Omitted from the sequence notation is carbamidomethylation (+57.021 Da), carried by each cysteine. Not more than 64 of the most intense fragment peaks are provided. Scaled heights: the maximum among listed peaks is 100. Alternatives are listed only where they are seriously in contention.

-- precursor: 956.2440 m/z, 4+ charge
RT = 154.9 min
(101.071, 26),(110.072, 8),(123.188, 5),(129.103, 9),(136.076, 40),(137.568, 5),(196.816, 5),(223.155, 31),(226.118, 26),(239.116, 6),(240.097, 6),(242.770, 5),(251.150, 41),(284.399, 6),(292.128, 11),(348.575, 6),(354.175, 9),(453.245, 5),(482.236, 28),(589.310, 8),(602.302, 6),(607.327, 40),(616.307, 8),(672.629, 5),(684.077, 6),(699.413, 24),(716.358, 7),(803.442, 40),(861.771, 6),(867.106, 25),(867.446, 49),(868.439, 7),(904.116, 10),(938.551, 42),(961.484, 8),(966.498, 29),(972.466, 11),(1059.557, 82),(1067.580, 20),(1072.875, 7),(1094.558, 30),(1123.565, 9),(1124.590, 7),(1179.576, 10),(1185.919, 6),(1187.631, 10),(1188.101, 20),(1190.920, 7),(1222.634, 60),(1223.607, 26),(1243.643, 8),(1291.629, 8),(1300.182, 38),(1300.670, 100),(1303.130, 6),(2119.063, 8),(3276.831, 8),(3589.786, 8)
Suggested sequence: HIPTSAPVYQQPQQQPVAQSYGGYKEPAAPVSIQR with an M+1 precursor (0.75) / HIPTSAPVYQQPQQ[Deamidated]QPVAQSYGGYKEPAAPVSIQR (0.10) / none of these (0.15)
Neutral mass: 3820.947 Da (M+1 peak)
Fragment matches (best match): 699.413 y(6), 938.551 y(9), 1067.580 y(10), 961.484 y(18)²⁺, 1059.557 y(20)²⁺, 1123.565 y(21)²⁺, 1187.631 y(22)²⁺, 1300.182 y(24)²⁺, 867.106 y(24)³⁺, 1190.920 y(33)³⁺, 251.150 b(2), 607.327 b(6), 803.442 b(8), 966.498 b(9), 1094.558 b(10), 1222.634 b(11), 1291.629 y(24)-NH3²⁺, 589.310 b(6)-H2O, 1223.607 b(23)-NH3²⁺, 223.155 a(2), 226.118 QP internal, 292.128 YQ internal, 354.175 QQP internal, 453.245 QQPV internal, 482.236 QQPQ internal, 616.307 PVYQQ internal, 101.071 imm(Q), 110.072 imm(H), 136.076 imm(Y), 867.446 y(24)³⁺ isotope

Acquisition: Sampled organism(s): Homo sapiens. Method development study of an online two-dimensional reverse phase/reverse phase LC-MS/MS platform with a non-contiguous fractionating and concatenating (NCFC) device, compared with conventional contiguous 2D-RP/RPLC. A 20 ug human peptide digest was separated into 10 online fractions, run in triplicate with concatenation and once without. Tryptic peptide digest (20 ug), online 2D-RP/RPLC with first-dimension fractions concatenated or not, 10 fractions alternating between two trap/analytical columns, 360 min gradients, Q Exactive LC-MS/MS. Sample details: fraction: 08. Note that fragmentation was by HCD.